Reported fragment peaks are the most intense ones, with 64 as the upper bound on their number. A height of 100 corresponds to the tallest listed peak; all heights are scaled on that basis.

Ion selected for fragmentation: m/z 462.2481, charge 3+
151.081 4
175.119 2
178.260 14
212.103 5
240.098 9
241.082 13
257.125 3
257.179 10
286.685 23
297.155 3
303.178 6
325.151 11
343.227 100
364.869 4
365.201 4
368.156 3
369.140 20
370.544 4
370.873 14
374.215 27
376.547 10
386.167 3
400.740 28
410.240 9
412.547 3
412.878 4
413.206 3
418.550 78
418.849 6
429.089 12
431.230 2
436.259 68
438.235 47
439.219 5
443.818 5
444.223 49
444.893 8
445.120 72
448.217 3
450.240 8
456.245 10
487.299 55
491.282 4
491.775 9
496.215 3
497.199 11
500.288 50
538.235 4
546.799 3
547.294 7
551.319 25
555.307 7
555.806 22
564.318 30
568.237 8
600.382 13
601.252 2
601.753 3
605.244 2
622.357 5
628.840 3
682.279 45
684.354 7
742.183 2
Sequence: QEQQADLQRRL (99%)
Modified residues: none | Explained intensity: 47% | Bonds covered: 7 of 10 | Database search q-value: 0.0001 | Source protein: Dynactin subunit 1 (DCTN1, Q14203) | Species: Homo sapiens | Precursor neutral mass: 1383.722 Da
Assigned peaks: b2-H2O (240.098) | b2-NH3 (241.082) | int. QQ (257.125) | y4²⁺ (286.685) | y5²⁺ (343.227) | b3-H2O (368.156) | b3-NH3 (369.140) | y9³⁺ (376.547) | b3 (386.167) | y6²⁺ (400.740) | y7²⁺ (436.259) | precursor-H2O³⁺ (456.245) | y8-H2O²⁺ (491.282) | y8-NH3²⁺ (491.775) | b4-H2O (496.215) | b4-NH3 (497.199) | y8²⁺ (500.288) | y9-H2O²⁺ (555.307) | y9-NH3²⁺ (555.806) | y9²⁺ (564.318) | b5-NH3 (568.237) | y10²⁺ (628.840) | b6-H2O (682.279)

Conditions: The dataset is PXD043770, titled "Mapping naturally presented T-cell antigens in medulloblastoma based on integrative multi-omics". The sample was taken from Homo sapiens. The sample: material: brain tumor tissue; clinical group: medulloblastoma; extract: HLA class I immunoprecipitation (W6/32). Undigested sample; no protease applied. MS instrument: Orbitrap Fusion Lumos | fragmentation: CID.